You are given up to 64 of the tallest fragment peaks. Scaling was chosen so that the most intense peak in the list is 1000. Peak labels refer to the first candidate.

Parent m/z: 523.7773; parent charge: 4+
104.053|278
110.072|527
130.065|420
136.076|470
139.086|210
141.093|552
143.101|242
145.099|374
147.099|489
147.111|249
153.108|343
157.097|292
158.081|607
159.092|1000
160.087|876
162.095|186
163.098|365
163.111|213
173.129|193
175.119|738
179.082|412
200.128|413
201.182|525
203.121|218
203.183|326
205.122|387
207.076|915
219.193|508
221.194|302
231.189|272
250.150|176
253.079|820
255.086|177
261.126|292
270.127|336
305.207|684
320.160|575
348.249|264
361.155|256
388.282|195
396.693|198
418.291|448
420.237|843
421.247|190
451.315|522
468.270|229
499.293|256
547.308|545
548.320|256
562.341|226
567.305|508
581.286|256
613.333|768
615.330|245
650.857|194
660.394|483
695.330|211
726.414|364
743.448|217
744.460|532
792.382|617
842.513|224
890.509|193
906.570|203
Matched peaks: 175.12 (y1 +R) | 581.29 (y4 +C(cam)VF) | 695.33 (y5 +N) | 792.38 (y6 +P) | 396.69 (y6(2+)) | 420.24 (b1 +(itraq8)-D) | 567.31 (b2 +F) | 650.86 (b5(2+) +WK(itraq8)D) | 159.09 (immonium W)
Matches: {"(itraq8)-DFWK(itraq8)DPNC(cam)VFR": "99%"}
Error: -1.0 ppm
Explained intensity: 18%
Order not shown by the fragments: W3-D5, C8-F10

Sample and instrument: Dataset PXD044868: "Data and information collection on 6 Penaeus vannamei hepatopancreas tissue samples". Material from Penaeus vannamei was analysed. Sample details: material: hepatopancreas; treatment: white spot syndrome virus infection; time: 12 h post infection. Digest: trypsin. The peptides were measured on Q Exactive HF.